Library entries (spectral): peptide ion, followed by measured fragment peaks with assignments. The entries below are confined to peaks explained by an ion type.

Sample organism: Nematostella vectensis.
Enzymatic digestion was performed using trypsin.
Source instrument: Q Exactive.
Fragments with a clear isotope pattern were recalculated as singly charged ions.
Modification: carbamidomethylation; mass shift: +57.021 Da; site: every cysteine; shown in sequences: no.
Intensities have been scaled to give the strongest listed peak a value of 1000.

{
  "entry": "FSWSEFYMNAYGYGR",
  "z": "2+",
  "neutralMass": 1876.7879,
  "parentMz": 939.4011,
  "peaks": [[136.076, 158, "Y immonium"], [159.092, 1000, "W immonium"], [175.119, 67, "y1"], [207.112, 75, "a2"], [232.140, 194, "y2"], [274.118, 127, "internal SW"], [283.144, 65, "internal FY-28"], [311.139, 62, "internal FY"], [403.172, 175, "b3-18"], [452.223, 302, "y4"], [615.290, 212, "y5"], [686.326, 181, "y6"], [800.367, 483, "y7"], [931.411, 519, "y8"], [1094.475, 984, "y9"], [1241.540, 823, "y10"], [1370.584, 255, "y11"], [1457.623, 665, "y12"]]
}
Est. probability: 0.99

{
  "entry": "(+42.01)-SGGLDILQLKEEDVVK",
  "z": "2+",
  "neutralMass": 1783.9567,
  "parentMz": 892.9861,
  "peaks": [[129.102, 79, "y1-18"], [130.086, 65, "y1-17"], [147.113, 122, "y1"], [169.061, 40, "b2-18"], [244.093, 213, "b3"], [246.181, 100, "y2"], [286.139, 34, "internal GLD"], [329.181, 35, "a4"], [343.161, 160, "internal GGLD"], [345.249, 56, "y3"], [357.176, 143, "b4"], [454.192, 76, "b5-18"], [460.276, 36, "y4"], [472.203, 265, "b5"], [585.288, 195, "b6"], [589.320, 31, "y5"], [698.371, 83, "b7"], [700.352, 41, "y6-18"], [718.361, 65, "y6"], [846.454, 115, "y7"], [939.510, 71, "b9"], [959.540, 105, "y8"], [1070.576, 56, "y9-17"], [1087.601, 119, "y9"], [1200.682, 200, "y10"], [1313.766, 127, "y11"], [1428.791, 122, "y12"], [1440.720, 99, "b13"], [1784.957, 1000, "precursor"]]
}
Est. probability: 0.99

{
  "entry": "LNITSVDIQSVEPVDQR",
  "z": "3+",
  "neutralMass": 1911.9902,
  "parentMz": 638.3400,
  "peaks": [[159.113, 81, "internal SV-28"], [175.119, 75, "y1"], [187.108, 63, "internal SV"], [200.139, 49, "a2"], [201.123, 121, "internal DI-28"], [211.108, 61, "b2-17"], [228.134, 396, "b2"], [229.119, 54, "internal DI"], [302.134, 45, "internal SVD"], [303.177, 533, "y2"], [341.218, 62, "b3"], [403.181, 66, "internal TSVD"], [418.204, 74, "y3"], [517.270, 49, "y4"], [610.353, 52, "b6-18"], [614.326, 1000, "y5"], [725.366, 122, "y6-18"], [743.373, 480, "y6"], [842.439, 105, "y7"], [929.466, 323, "y8"], [1057.519, 49, "y9"]]
}
Est. probability: 0.99

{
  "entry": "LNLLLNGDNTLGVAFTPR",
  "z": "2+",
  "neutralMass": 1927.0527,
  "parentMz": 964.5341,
  "peaks": [[175.119, 88, "y1"], [200.139, 73, "a2"], [227.176, 97, "internal LL"], [228.134, 737, "b2"], [272.172, 283, "y2"], [341.218, 994, "b3"], [373.219, 248, "y3"], [426.308, 111, "a4"], [437.277, 68, "b4-17"], [454.303, 300, "b4"], [520.288, 146, "y4"], [567.388, 68, "b5"], [591.325, 590, "y5"], [690.396, 78, "y6"], [747.416, 377, "y7"], [860.499, 172, "y8"], [1075.586, 273, "y10"], [1190.621, 154, "y11"], [1247.640, 564, "y12"], [1344.659, 160, "y13-17"], [1361.682, 1000, "y13"], [1457.740, 137, "y14-17"], [1474.766, 655, "y14"], [1587.849, 160, "y15"]]
}
Est. probability: 0.99

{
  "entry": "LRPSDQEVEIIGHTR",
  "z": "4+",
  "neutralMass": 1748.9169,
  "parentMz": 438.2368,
  "peaks": [[175.119, 171, "y1"], [195.113, 338, "y5^3+"], [201.123, 249, "internal EV-28"], [215.139, 242, "internal EI-28"], [229.118, 283, "internal EV"], [235.626, 101, "y4^2+"], [243.134, 101, "internal EI"], [253.166, 625, "b2-17"], [270.192, 377, "b2"], [276.169, 101, "y2"], [300.119, 150, "internal PSD"], [348.711, 129, "y6^2+"], [413.229, 211, "y3"], [454.278, 96, "b4"], [470.246, 1000, "y4"], [569.304, 544, "b5"], [583.331, 1000, "y5"], [696.416, 239, "y6"], [697.365, 283, "b6"], [807.448, 332, "y7-18"], [825.457, 140, "y7"], [826.404, 201, "b7"], [924.523, 121, "y8"]]
}
Est. probability: 0.99